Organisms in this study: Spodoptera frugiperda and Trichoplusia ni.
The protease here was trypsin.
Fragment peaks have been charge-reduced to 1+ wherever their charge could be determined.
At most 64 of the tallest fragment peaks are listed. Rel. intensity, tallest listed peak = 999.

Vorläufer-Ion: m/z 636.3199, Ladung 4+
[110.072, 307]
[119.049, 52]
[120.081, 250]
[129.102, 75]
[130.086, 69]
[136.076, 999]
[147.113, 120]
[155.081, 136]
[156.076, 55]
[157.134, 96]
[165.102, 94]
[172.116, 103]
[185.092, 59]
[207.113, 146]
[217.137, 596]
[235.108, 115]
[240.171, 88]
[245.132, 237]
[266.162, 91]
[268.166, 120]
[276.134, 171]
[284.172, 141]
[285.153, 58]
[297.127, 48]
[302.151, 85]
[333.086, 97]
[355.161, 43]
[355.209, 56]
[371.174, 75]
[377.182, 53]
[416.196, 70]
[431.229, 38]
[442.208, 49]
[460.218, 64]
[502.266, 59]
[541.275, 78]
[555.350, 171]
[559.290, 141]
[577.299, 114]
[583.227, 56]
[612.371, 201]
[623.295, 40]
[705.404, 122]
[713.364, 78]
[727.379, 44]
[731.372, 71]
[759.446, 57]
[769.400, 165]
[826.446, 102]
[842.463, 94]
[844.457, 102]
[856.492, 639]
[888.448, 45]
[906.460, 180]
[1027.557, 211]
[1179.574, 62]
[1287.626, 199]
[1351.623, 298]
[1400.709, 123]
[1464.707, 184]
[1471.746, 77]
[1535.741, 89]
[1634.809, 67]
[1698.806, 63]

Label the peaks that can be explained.
immonium Y at 136.076, immonium H at 110.072, y12 at 1351.623, immonium F at 120.081, y12-CH4SO at 1287.626, y13 at 1464.707, y8 at 906.460, b2 at 276.134, y7 at 769.400, internal YA-CO at 207.113, b5-H2O at 559.290, y2 at 284.172, internal PG at 155.081, y13-CH4SO at 1400.709, y7-CH4SO at 705.404, internal PGI at 268.166, y1 at 147.113, internal YA at 235.108, b5 at 577.299, b8-H2O at 826.446, b8 at 844.457, internal GDC(cam) at 333.086, y8-CH4SO at 842.463, y2-H2O at 266.162, y14 at 1535.741, b7-H2O at 713.364, y14-CH4SO at 1471.746, y1-H2O at 129.102, b7 at 731.372, y1-NH3 at 130.086, y15-CH4SO at 1634.809, b4-H2O at 460.218, y15 at 1698.806, y10 at 1179.574, internal PGIYA at 502.266, y3 at 355.209, b3 at 377.182, internal PGIY at 431.229

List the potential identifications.
  FQTTVPGIYAIGDC(cam)IHGPM(ox)LAHK - 99%

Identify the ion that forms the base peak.
That's immonium Y at m/z 136.076, in other words the immonium ion of tyrosine.

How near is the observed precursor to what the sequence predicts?
Referenced to the computed m/z of 636.3200, the error is -0.1 ppm.

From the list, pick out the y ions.
y1, y2, y3, y7, y8, y10, y12, y13, y14 and y15.